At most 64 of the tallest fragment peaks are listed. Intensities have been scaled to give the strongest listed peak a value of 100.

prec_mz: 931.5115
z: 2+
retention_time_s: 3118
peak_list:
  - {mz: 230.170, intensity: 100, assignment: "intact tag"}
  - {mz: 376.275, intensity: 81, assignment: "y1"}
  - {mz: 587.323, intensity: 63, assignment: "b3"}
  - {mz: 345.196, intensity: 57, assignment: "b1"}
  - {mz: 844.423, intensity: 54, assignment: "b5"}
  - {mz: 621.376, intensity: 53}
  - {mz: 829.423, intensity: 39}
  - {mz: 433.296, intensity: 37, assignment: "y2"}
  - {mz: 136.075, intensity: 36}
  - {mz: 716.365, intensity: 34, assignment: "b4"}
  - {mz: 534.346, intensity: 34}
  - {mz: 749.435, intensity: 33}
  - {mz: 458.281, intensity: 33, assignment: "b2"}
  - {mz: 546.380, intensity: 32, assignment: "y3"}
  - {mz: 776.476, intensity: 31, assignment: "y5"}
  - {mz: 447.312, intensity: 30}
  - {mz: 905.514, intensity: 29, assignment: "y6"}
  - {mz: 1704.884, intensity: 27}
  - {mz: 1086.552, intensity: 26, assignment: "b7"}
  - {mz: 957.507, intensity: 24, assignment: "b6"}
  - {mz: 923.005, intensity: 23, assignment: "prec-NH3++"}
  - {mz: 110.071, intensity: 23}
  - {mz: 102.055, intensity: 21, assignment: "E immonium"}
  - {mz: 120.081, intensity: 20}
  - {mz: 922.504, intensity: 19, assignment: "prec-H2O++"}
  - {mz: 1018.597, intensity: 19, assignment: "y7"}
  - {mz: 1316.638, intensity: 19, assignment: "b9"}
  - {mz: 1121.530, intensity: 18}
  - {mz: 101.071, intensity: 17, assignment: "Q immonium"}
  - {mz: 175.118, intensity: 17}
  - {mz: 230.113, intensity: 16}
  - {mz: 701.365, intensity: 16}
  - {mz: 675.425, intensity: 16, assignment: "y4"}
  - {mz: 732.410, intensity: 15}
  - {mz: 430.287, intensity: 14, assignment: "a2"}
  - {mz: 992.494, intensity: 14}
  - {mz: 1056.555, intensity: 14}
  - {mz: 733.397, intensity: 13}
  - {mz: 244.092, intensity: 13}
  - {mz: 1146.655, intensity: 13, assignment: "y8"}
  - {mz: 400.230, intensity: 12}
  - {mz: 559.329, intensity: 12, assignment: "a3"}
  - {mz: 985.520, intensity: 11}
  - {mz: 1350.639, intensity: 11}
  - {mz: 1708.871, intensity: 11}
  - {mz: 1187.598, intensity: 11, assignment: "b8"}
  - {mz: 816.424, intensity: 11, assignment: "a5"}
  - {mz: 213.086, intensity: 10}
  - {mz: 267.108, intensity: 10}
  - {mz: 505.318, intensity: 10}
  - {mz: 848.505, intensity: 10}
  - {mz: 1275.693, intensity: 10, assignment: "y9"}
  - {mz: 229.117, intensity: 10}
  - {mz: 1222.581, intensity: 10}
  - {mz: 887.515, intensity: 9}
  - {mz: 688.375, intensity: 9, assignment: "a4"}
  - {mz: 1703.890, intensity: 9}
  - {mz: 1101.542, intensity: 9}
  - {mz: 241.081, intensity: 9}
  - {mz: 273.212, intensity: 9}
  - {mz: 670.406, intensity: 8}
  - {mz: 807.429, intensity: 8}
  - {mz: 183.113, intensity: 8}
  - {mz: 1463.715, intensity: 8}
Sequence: (tmt)-DLEEQIETELGK(tmt)
Match confidence: high, 99%
Other contenders: -
Theoretical neutral mass: 1861.0086 Da; Intensity explained: 57%; Protein match: Coiled-coil domain-containing protein 22 (CCDC22, O60826); Location: 586-597; Organism: Homo sapiens

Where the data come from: The material is from Homo sapiens. Experimental condition: run type: fraction series; material: synovial tissue; mixed groups: rheumatoid arthritis pools and osteoarthritis pools; extract: high pH reversed-phase peptide fraction. The peptides come from proteins digested with trypsin. The spectra come from Q Exactive, and fragmentation was by HCD.